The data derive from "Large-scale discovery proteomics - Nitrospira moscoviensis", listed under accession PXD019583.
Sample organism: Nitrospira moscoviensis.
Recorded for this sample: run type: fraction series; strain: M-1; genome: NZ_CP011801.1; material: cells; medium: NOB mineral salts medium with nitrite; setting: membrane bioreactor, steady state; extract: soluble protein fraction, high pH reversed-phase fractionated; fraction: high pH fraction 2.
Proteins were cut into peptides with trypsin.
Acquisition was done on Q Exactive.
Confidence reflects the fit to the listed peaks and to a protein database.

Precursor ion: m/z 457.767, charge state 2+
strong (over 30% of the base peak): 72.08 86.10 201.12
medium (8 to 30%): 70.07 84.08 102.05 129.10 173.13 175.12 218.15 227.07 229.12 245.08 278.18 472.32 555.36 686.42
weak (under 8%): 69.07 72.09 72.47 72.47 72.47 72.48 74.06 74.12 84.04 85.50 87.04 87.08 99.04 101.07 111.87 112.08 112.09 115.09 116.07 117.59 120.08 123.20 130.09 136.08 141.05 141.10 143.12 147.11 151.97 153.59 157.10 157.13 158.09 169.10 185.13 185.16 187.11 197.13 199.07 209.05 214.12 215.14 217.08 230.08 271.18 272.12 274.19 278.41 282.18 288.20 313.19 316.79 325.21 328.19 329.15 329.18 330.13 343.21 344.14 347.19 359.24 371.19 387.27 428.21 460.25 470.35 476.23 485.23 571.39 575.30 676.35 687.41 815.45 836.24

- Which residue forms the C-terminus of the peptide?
  That is arginine (R).

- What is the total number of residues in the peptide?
  Residues: 8.

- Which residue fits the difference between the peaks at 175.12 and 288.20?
  The gap amounts to 113.08; the matching residue is leucine or isoleucine (L/I) at residue mass 113.08.

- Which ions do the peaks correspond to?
  y1 +R = 175.12 | y2 +I = 288.20 | y3 +A = 359.24 | y4 +L = 472.32 | y5 +V = 571.39 | y6 +D = 686.42 | y7 +E = 815.45 | b2 +VE = 229.12 | b3 +D = 344.14 | y1-NH3 = 158.09 | y2-NH3 = 271.18 | a2 = 201.12 | int LA-CO = 157.13 | int LA = 185.13 | int ED-CO = 217.08 | int ED-H2O = 227.07 | int ED = 245.08 | int DVL = 328.19 | Imm-V = 72.08 | Imm-E-H2O = 84.04 | Imm-L/I = 86.10 | Imm-E = 102.05 | Imm-R-NH3 = 112.09

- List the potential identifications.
    VEDVLAIR, probability 99%

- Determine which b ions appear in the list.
  b2 and b3.

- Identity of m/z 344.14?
  The signal at m/z 344.14 corresponds to b3, namely the first 3 residues (VED), charge 1+.

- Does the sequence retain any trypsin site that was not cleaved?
  No.

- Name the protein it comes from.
  1-(5-phosphoribosyl)-5-[(5-phosphoribosylamino)methylideneamino] imidazole-4-carboxamide isomerase (hisA, A0A0K2G9K1), residues 202 to 209.